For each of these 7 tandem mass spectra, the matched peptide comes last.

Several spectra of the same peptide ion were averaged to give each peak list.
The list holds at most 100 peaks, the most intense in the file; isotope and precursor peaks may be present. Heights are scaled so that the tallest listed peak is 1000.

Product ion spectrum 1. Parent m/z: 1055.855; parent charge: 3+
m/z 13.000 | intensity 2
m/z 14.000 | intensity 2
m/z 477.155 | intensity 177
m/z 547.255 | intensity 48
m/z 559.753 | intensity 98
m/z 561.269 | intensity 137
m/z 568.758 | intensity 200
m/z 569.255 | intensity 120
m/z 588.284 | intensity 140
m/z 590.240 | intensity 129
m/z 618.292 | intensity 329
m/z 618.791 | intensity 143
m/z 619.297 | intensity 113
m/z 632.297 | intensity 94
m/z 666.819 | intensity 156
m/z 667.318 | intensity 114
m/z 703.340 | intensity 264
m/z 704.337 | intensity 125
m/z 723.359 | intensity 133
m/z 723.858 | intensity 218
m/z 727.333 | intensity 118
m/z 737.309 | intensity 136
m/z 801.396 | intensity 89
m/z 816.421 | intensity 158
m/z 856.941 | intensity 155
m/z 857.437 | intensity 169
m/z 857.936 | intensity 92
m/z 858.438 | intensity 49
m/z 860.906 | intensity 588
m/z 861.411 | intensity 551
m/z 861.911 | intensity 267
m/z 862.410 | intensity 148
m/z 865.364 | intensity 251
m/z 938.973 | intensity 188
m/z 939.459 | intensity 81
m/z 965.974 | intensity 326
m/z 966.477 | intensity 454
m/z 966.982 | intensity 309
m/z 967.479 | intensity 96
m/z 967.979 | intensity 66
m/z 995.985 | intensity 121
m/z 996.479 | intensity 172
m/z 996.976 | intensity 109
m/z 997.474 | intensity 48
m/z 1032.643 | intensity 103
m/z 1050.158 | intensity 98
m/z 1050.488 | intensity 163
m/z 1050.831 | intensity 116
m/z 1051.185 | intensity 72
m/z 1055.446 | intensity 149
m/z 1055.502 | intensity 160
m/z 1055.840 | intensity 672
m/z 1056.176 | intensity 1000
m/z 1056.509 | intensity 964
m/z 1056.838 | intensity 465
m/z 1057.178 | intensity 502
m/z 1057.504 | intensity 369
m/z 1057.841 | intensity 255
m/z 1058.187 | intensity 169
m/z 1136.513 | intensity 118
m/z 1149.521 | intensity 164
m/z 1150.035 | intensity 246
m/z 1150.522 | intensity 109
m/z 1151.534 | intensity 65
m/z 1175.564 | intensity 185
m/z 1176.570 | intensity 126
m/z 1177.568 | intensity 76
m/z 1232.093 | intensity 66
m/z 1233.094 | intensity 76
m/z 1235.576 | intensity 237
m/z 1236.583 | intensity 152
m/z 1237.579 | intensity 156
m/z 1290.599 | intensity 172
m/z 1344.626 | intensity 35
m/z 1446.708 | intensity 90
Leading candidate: QLRPYMESMVPLPGIYDPDFIAANQGSR
Chance of being right: 0.90
Matched intensity: 75%
Cleavages seen: 11 of 27
Organism: Zea mays
Peak identities: b9-H2O++ at 559.753, y5 at 561.269, b9++ at 568.758, b9++ isotope at 569.255, y11++ at 588.284, b10++ at 618.292, b10++ isotope at 618.791, b10++ 2nd isotope at 619.297, y6 at 632.297, b11++ at 666.819, b11++ isotope at 667.318, y7 at 703.340, y7 isotope at 704.337, b12++ at 723.359, b12++ isotope at 723.858, y13++ at 727.333, y8 at 816.421, b15++ at 856.941, b15++ isotope at 857.437, b15++ 2nd isotope at 857.936, b15++ 3rd isotope at 858.438, y16++ at 860.906, y16++ isotope at 861.411, y16++ 2nd isotope at 861.911, y16++ 3rd isotope at 862.410, y18++ at 965.974, y18++ isotope at 966.477, y18++ 2nd isotope at 966.982, y18++ 3rd isotope at 967.479, b17++ at 995.985, b17++ isotope at 996.479, b17++ 2nd isotope at 996.976, b17++ 3rd isotope at 997.474, prec-NH3+++ at 1050.158, prec-NH3+++ isotope at 1050.488, prec-NH3+++ 2nd isotope at 1050.831, prec+++ at 1055.840, prec+++ isotope at 1056.176, prec+++ 2nd isotope at 1056.509, prec+++ 3rd isotope at 1056.838, b9 at 1136.513, y11 at 1175.564, y11 isotope at 1176.570, y11 2nd isotope at 1177.568, b21++ at 1232.093, b10 at 1235.576, b10 isotope at 1236.583, b10 2nd isotope at 1237.579, y12 at 1290.599

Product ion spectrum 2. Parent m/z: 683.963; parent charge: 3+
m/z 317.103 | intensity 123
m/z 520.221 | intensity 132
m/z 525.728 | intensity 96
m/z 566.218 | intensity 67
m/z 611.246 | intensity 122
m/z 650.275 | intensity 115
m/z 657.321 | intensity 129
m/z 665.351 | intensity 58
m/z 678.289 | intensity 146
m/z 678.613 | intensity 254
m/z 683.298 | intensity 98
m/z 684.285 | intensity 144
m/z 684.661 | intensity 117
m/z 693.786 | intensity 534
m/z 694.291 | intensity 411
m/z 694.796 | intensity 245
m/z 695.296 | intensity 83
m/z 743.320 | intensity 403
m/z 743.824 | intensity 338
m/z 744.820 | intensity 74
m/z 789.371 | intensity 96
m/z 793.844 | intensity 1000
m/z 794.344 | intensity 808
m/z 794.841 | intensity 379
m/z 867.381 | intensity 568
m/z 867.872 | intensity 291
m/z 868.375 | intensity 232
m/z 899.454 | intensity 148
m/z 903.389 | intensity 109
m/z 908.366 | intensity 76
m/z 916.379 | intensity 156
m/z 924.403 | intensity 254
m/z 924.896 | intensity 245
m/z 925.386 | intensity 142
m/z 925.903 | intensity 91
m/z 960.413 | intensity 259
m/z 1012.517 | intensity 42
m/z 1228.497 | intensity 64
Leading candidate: SN[Deamidated]NFTVSAMHGDMPQQER
Chance of being right: 0.85
Not ruled out: SNN[Deamidated]FTVSAMHGDMPQQER (0.10)
Too few site-determining ions to place the modification firmly.
Matched intensity: 84%
Cleavages seen: 10 of 17
Peak identities for the leading candidate: b3 at 317.103, y11++ at 650.275, y5 at 657.321, prec-NH3+++ at 678.289, prec-NH3+++ isotope at 678.613, y12++ at 693.786, y12++ isotope at 694.291, y12++ 2nd isotope at 694.796, y12++ 3rd isotope at 695.296, y13++ at 743.320, y13++ isotope at 743.824, y14++ at 793.844, y14++ isotope at 794.344, y14++ 2nd isotope at 794.841, y15++ at 867.381, y15++ isotope at 867.872, y15++ 2nd isotope at 868.375, y7 at 903.389, y16++ at 924.403, y16++ isotope at 924.896, y16++ 2nd isotope at 925.386, y16++ 3rd isotope at 925.903, y8 at 960.413, y10 at 1228.497

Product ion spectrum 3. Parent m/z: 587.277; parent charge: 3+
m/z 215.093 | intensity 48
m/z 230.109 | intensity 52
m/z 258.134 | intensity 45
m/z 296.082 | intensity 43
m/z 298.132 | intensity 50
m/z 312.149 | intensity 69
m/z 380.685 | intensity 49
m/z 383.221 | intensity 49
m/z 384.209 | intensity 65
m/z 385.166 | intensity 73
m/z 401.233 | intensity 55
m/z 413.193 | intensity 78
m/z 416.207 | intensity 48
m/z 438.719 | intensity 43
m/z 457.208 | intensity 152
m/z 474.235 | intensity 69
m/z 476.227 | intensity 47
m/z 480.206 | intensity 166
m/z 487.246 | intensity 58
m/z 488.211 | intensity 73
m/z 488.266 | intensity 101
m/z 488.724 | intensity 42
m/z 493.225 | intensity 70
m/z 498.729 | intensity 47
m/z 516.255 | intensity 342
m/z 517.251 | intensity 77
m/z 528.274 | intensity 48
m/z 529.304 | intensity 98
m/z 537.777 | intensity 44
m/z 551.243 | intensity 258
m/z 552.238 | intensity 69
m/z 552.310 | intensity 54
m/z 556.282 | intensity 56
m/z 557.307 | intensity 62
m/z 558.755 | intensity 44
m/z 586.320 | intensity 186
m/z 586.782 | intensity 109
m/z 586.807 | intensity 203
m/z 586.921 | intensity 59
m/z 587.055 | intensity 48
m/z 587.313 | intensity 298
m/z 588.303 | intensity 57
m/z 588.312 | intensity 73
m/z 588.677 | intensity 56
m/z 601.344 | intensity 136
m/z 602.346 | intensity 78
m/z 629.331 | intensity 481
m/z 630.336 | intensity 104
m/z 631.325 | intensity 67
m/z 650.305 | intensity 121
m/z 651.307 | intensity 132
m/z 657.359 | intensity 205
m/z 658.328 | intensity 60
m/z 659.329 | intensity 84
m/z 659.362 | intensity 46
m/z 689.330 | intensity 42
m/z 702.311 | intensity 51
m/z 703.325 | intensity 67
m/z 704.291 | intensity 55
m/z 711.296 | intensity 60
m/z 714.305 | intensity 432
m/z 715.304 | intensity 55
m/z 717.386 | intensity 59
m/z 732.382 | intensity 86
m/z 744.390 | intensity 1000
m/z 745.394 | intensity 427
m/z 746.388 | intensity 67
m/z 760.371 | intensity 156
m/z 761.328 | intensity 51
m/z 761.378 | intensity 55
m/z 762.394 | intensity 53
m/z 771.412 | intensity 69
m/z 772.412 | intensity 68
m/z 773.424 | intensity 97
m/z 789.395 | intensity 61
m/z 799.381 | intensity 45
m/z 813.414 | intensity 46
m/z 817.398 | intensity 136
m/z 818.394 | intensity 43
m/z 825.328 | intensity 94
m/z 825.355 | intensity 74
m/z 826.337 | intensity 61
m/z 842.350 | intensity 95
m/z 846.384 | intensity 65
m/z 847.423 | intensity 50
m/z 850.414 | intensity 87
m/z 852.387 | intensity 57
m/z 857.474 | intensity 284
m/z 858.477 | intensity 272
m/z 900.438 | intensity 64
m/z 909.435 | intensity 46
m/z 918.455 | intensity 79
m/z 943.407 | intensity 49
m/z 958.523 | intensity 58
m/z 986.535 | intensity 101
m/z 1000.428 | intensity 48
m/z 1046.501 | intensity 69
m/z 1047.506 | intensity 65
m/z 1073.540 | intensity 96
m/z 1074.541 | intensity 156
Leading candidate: REMVIMGTQYAGEM[Oxidation]K
Chance of being right: 0.99
Matched intensity: 34%
Cleavages seen: 7 of 14
Organism: Zea mays
Peak identities: y4-CH4SO at 416.207, y4 at 480.206, y5-CH4SO at 487.246, a4 at 488.266, b4 at 516.255, b4 isotope at 517.251, y5 at 551.243, y5 isotope at 552.238, a5 at 601.344, a5 isotope at 602.346, b5 at 629.331, b5 isotope at 630.336, y6-CH4SO at 650.305, y6 at 714.305, y6 isotope at 715.304, a6 at 732.382, b6 at 760.371, b6 isotope at 761.378, b6 2nd isotope at 762.394, a7 at 789.395, b7-H2O at 799.381, b7 at 817.398, b7 isotope at 818.394, y7-NH3 at 825.328, y7-NH3 isotope at 826.337, b8-H2O at 900.438, y8 at 943.407, y9 at 1000.428, b9 at 1046.501, b9 isotope at 1047.506

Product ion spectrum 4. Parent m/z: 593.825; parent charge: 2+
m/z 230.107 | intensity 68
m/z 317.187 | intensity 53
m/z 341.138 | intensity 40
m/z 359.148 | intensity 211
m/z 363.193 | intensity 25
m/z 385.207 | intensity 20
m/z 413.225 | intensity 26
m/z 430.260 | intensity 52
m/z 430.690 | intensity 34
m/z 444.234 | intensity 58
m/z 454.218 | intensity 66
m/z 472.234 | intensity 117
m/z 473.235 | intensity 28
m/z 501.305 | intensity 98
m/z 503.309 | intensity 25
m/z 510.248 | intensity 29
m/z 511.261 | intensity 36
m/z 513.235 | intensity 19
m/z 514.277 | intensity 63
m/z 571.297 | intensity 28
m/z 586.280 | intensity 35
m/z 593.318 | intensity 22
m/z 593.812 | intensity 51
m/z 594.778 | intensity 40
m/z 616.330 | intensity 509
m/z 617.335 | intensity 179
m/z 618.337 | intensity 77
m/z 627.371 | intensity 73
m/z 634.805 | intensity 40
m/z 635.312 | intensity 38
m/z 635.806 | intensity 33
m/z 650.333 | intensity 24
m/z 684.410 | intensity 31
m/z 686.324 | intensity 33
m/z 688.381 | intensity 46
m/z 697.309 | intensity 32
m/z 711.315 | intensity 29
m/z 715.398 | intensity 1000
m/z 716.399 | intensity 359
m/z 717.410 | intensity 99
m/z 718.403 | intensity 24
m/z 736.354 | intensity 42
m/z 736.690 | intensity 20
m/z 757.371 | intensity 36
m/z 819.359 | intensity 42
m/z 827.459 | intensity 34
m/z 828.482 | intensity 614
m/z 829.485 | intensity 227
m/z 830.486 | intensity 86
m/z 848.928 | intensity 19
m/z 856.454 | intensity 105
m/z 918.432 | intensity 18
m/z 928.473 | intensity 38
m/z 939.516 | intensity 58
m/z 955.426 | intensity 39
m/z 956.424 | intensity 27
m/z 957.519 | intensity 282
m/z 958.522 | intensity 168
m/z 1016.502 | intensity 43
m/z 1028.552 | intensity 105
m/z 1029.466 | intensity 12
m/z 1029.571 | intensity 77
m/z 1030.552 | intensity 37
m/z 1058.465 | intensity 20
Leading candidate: SAAEIVDALAAR
Chance of being right: 0.99
Matched intensity: 79%
Cleavages seen: 8 of 11
Peak identities: b3 at 230.107, y3 at 317.187, b4-H2O at 341.138, b4 at 359.148, int. AAEI at 385.207, a5 at 444.234, b5-H2O at 454.218, b5 at 472.234, b5 isotope at 473.235, y5 at 501.305, b6 at 571.297, prec++ at 593.812, y6 at 616.330, y6 isotope at 617.335, y6 2nd isotope at 618.337, b7 at 686.324, y7 at 715.398, y7 isotope at 716.399, y7 2nd isotope at 717.410, y7 3rd isotope at 718.403, b8 at 757.371, y8 at 828.482, y8 isotope at 829.485, y8 2nd isotope at 830.486, y9-H2O at 939.516, y9 at 957.519, y9 isotope at 958.522, y10 at 1028.552, y10 isotope at 1029.571

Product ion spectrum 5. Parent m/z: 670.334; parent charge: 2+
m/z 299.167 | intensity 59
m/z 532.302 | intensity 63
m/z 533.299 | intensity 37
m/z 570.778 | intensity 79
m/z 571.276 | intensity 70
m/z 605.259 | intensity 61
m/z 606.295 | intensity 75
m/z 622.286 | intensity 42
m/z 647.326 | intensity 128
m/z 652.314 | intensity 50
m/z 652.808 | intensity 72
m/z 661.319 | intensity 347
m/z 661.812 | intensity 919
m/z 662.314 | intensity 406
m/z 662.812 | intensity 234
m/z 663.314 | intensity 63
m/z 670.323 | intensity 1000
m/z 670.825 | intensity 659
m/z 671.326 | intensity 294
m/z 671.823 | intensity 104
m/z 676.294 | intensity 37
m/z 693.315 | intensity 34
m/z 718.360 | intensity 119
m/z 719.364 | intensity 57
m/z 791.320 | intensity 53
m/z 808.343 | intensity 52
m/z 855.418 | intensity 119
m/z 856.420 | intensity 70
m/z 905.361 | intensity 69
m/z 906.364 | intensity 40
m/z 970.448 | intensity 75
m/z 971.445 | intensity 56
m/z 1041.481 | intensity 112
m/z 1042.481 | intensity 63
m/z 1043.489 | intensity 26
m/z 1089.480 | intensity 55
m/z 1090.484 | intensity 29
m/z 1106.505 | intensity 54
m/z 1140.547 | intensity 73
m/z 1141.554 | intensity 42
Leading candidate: QAVADHAN[Deamidated]NLASK
Chance of being right: 0.98
Matched intensity: 98%
Cleavages seen: 9 of 12
Peak identities: b3 at 299.167, y5 at 532.302, y5 isotope at 533.299, y11++ at 570.778, y11++ isotope at 571.276, b6-NH3 at 605.259, y12++ at 606.295, b6 at 622.286, y6 at 647.326, prec-H2O++ at 661.319, prec-NH3++ at 661.812, prec-NH3++ isotope at 662.314, prec-NH3++ 2nd isotope at 662.812, prec-NH3++ 3rd isotope at 663.314, prec++ at 670.323, prec++ isotope at 670.825, prec++ 2nd isotope at 671.326, prec++ 3rd isotope at 671.823, b7-NH3 at 676.294, b7 at 693.315, y7 at 718.360, y7 isotope at 719.364, b8-NH3 at 791.320, b8 at 808.343, y8 at 855.418, y8 isotope at 856.420, b9-NH3 at 905.361, b9-NH3 isotope at 906.364, y9 at 970.448, y9 isotope at 971.445, y10 at 1041.481, y10 isotope at 1042.481, y10 2nd isotope at 1043.489, b11-NH3 at 1089.480, b11-NH3 isotope at 1090.484, b11 at 1106.505, y11 at 1140.547, y11 isotope at 1141.554

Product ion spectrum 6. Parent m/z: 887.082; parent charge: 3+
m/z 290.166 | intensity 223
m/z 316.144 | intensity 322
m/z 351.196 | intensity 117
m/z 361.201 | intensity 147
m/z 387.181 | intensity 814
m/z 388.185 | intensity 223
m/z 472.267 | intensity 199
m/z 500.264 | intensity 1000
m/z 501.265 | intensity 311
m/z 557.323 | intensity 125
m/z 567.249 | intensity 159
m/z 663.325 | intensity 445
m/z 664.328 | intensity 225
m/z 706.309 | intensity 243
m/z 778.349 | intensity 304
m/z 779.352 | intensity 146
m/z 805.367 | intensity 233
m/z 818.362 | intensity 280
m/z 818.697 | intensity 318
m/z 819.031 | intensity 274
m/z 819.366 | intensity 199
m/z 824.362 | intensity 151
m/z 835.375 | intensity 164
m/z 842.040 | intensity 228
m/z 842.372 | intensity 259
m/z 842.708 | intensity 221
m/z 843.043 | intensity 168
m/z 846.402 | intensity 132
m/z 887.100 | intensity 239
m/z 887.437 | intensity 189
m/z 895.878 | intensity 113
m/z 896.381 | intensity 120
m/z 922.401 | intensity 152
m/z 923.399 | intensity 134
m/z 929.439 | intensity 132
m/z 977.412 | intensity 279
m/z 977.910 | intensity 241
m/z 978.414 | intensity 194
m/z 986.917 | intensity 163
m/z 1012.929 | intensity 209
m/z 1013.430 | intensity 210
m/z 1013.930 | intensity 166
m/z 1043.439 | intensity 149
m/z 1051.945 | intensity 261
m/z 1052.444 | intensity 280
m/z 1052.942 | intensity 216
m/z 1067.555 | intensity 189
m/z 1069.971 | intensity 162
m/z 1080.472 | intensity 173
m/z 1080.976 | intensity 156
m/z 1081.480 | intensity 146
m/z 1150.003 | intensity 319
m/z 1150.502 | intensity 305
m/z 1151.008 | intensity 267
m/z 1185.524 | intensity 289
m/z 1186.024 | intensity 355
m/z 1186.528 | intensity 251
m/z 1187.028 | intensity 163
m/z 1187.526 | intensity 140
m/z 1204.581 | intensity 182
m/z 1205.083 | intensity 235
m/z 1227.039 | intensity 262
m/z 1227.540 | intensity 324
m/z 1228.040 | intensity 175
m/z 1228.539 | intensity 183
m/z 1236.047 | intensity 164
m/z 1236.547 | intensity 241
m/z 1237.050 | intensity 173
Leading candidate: TDVAIYDGSWTEWGAHPDTPVATAV
Chance of being right: 0.90
Matched intensity: 60%
Cleavages seen: 11 of 24
Peak identities: y3 at 290.166, b3 at 316.144, y4 at 361.201, b4 at 387.181, b4 isotope at 388.185, a5 at 472.267, b5 at 500.264, b5 isotope at 501.265, y6 at 557.323, b6 at 663.325, b6 isotope at 664.328, b7 at 778.349, b7 isotope at 779.352, b8 at 835.375, b9 at 922.401, b9 isotope at 923.399, b19++ at 1051.945, b19++ isotope at 1052.444, b19++ 2nd isotope at 1052.942, y20++ at 1080.472, y20++ isotope at 1080.976, y20++ 2nd isotope at 1081.480, b21++ at 1150.003, b21++ isotope at 1150.502, b21++ 2nd isotope at 1151.008, b22++ at 1185.524, b22++ isotope at 1186.024, b22++ 2nd isotope at 1186.528, b22++ 3rd isotope at 1187.028, b23-H2O++ at 1227.039, b23-H2O++ isotope at 1227.540, b23-H2O++ 2nd isotope at 1228.040, b23-H2O++ 3rd isotope at 1228.539, b23++ at 1236.047, b23++ isotope at 1236.547, b23++ 2nd isotope at 1237.050

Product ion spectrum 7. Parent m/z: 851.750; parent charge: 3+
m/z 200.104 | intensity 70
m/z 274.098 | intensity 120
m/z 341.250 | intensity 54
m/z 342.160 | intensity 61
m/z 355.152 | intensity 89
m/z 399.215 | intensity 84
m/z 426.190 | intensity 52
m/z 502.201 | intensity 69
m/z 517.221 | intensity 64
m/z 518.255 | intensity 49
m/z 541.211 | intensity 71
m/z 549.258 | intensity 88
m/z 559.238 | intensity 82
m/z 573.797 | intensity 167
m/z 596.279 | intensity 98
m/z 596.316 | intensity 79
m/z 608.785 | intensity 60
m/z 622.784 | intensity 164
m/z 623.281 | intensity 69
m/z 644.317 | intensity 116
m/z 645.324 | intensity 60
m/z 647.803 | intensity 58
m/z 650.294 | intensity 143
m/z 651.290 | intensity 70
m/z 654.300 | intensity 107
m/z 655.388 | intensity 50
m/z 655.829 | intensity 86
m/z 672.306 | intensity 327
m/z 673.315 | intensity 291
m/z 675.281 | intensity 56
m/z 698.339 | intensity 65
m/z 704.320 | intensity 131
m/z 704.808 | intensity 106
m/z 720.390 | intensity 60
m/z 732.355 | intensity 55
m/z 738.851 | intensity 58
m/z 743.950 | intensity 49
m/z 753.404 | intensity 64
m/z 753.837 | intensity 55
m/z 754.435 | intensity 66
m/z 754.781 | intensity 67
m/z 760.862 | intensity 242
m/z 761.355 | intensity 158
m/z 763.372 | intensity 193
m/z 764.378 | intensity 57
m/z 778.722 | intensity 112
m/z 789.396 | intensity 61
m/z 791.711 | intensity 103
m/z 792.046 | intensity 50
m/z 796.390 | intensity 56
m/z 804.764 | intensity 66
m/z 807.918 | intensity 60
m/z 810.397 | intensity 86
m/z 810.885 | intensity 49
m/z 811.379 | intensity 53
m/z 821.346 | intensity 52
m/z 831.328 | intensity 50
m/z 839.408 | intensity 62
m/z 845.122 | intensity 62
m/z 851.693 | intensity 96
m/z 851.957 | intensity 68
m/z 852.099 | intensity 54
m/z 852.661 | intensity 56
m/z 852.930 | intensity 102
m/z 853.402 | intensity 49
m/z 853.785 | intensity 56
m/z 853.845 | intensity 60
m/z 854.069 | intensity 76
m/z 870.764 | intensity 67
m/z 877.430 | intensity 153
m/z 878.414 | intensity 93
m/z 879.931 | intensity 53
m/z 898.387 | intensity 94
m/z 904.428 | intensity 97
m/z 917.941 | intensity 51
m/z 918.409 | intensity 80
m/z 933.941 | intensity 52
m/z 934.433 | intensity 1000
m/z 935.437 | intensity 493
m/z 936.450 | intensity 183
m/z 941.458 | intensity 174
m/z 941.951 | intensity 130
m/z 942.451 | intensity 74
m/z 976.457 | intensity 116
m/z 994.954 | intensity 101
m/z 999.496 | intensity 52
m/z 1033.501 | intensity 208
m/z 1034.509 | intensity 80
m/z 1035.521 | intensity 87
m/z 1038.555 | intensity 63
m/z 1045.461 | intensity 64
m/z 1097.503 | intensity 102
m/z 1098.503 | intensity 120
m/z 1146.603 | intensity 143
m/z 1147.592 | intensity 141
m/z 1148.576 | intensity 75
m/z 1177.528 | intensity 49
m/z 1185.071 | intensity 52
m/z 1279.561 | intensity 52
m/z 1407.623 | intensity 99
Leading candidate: SGELDGLPEQAFYLVGNIDEASTK
Chance of being right: 0.99
Matched intensity: 53%
Cleavages seen: 12 of 23
Organism: Zea mays
Peak identities: b3 at 274.098, int. PEQ at 355.152, int. LDGL at 399.215, int. PEQA at 426.190, b5 at 502.201, y5-NH3 at 518.255, b6-H2O at 541.211, b6 at 559.238, y11++ at 573.797, a7 at 644.317, a7 isotope at 645.324, y6 at 650.294, y6 isotope at 651.290, b7-H2O at 654.300, b7 at 672.306, b7 isotope at 673.315, y7 at 763.372, y7 isotope at 764.378, y8 at 877.430, b9 at 898.387, y9 at 934.433, y9 isotope at 935.437, y9 2nd isotope at 936.450, y17++ at 941.458, y17++ isotope at 941.951, y17++ 2nd isotope at 942.451, y10 at 1033.501, y10 isotope at 1034.509, y10 2nd isotope at 1035.521, b11 at 1097.503, b11 isotope at 1098.503, y11 at 1146.603, y11 isotope at 1147.592, b13 at 1407.623

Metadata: Species of origin: Zea mays. Fragmentation mode: CID.